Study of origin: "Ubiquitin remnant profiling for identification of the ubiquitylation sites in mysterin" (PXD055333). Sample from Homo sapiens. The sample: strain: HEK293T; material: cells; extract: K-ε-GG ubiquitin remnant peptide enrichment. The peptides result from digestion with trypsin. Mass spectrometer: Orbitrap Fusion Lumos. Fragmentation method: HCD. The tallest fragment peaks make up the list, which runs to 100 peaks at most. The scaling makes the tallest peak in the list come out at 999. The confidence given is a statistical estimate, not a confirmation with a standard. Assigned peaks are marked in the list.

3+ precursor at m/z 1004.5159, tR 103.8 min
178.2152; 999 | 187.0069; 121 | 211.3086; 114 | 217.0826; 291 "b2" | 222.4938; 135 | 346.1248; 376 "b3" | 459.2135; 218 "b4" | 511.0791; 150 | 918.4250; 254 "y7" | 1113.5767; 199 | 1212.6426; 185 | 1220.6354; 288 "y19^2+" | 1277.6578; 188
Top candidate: SEELLSQVQFLYTSLLK(gg)QQEEQTR
ID confidence: 0.60
Precursor neutral mass: 3010.526 Da